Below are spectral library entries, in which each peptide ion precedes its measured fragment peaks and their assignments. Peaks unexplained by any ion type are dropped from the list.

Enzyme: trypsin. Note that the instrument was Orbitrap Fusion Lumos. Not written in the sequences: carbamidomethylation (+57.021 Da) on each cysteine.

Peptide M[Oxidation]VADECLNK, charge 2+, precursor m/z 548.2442
102.055[2%] = imm E
129.102[23%] = y1-H2O
130.086[5%] = y1-NH3
133.043[3%] = imm C(cam)
147.112[13%] = y1
183.113[3%] = b2-CH4SO
187.072[3%] = internal AD
219.116[87%] = a2
243.146[3%] = y2-H2O
244.128[4%] = y2-NH3
247.111[22%] = b2
254.149[5%] = b3-CH4SO
261.155[19%] = y2
316.114[5%] = internal ADE
318.146[10%] = b3
374.239[9%] = y3
405.104[5%] = internal DEC
433.173[3%] = b4
476.144[7%] = internal ADEC
498.219[4%] = b5-CH4SO
534.272[10%] = y4
645.302[4%] = y5-H2O
658.246[7%] = b6-CH4SO
663.309[16%] = y5
778.337[25%] = y6
849.375[100%] = y7
948.444[12%] = y8
Match confidence: 99%

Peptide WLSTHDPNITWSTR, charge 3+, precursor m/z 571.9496
110.071[14%] = imm H
159.091[44%] = imm W
173.128[4%] = internal LS-CO
175.119[8%] = y1
189.087[2%] = internal ST
197.128[3%] = internal IT-H2O
201.124[6%] = internal LS
212.103[8%] = internal PN
213.087[3%] = internal DP
215.139[2%] = internal IT
228.134[4%] = internal NI
239.113[4%] = internal TH
253.093[24%] = internal HD
266.629[4%] = y4-NH3^2
272.175[35%] = a2
276.169[4%] = y2
300.168[5%] = b2
326.145[3%] = internal STH
329.182[20%] = internal NIT
345.187[2%] = y3-H2O
346.172[4%] = y3-NH3
354.138[7%] = internal THD
363.198[27%] = y3
441.171[24%] = internal STHD
476.221[4%] = b8^2
532.250[3%] = y4-NH3
549.277[61%] = y4
632.318[3%] = y5-H2O
650.324[86%] = y5
740.333[12%] = b6
763.407[11%] = y6
860.430[2%] = y7-NH3
877.448[11%] = y7
934.405[17%] = b8-NH3
951.429[24%] = b8
956.489[2%] = y8-H2O
957.485[7%] = y8-NH3
974.503[100%] = y8
1047.495[3%] = b9-NH3
1064.505[3%] = b9
1089.530[24%] = y9
1226.586[26%] = y10
1327.639[6%] = y11
1414.666[19%] = y12
1509.736[4%] = y13-H2O
Match confidence: 99%

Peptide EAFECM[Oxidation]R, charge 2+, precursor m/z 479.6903
102.055[38%] = a1
104.053[5%] = imm M
112.087[5%] = imm R-NH3
120.080[96%] = imm F
133.043[100%] = imm C(cam)
158.092[13%] = y1-NH3
173.092[25%] = a2
175.119[47%] = y1
183.075[15%] = b2-H2O
201.086[14%] = b2
379.649[9%] = y5^2
482.184[34%] = y3
547.229[35%] = y4-CH4SO
611.227[40%] = y4
694.295[34%] = y5-CH4SO
758.297[25%] = y5
829.331[9%] = y6
Match confidence: 98%

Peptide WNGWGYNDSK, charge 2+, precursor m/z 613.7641
129.102[29%] = y1-H2O
130.086[28%] = y1-NH3
136.076[28%] = imm Y
147.113[43%] = y1
159.092[76%] = imm W
234.145[23%] = y2
284.102[37%] = b2-NH3
301.129[13%] = b2
349.171[9%] = y3
358.150[14%] = b3
463.214[17%] = y4
626.279[15%] = y5
665.291[5%] = y6-H2O
683.302[100%] = y6
869.377[20%] = y7
926.399[71%] = y8
1023.414[13%] = y9-NH3
1040.440[33%] = y9
Match confidence: 99%

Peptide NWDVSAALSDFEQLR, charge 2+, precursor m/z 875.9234
159.090[9%] = imm W
175.118[18%] = y1
273.135[43%] = a2
284.101[15%] = b2-NH3
301.128[40%] = b2
416.156[41%] = b3
692.371[37%] = y5
807.395[12%] = y6
894.433[41%] = y7
1007.506[42%] = y8
1078.550[47%] = y9
1149.581[20%] = y10
1236.615[100%] = y11
1335.688[22%] = y12
1450.717[39%] = y13
Match confidence: 99%